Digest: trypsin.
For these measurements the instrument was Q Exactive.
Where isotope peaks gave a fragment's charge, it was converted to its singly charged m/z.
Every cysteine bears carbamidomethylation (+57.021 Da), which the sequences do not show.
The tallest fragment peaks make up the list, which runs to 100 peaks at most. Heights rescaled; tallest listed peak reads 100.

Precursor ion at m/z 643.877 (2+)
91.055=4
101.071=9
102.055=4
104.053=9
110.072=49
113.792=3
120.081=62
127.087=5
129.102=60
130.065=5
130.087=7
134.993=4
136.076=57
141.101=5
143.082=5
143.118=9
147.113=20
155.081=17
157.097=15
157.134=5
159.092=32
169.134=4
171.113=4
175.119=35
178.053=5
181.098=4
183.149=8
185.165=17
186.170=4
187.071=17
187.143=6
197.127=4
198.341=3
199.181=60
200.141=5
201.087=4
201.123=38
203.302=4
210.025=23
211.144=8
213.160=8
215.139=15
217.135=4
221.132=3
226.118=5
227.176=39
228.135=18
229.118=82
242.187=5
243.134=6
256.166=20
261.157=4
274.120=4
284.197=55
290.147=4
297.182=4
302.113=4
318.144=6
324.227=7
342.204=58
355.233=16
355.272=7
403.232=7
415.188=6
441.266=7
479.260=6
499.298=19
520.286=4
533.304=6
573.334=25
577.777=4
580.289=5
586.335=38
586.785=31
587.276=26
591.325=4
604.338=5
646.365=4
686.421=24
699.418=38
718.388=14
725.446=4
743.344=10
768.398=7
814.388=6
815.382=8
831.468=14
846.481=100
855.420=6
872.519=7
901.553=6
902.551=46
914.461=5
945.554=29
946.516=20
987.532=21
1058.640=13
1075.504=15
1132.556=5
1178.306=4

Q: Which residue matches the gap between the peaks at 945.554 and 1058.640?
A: Observed difference: 113.086. Matching residue: leucine or isoleucine (L/I). Residue mass: 113.084.

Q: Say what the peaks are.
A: y1 +R at 175.119, y4 +PVQ at 499.298, y5 +S at 586.335, y6 +L at 699.418, y7 +F at 846.481, y8 +V at 945.554, y9 +L at 1058.640, b2 +DL at 229.118, b3 +L at 342.204, b4 +V at 441.266, a2 at 201.123, Imm-Q at 101.071, Imm-F at 120.081

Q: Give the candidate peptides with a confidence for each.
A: DLLVFLSPVQR (firm)

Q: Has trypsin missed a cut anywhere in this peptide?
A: It has none.

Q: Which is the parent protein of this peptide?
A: Uncharacterized protein (NEMVEDRAFT_v1g207086, A7S5F1), residues 375 to 385.

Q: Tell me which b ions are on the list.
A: b2, b3 and b4.

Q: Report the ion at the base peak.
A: The peak at m/z 846.481 comes from y7, that is, the last 7 residues (FLSPVQR), charge 1+.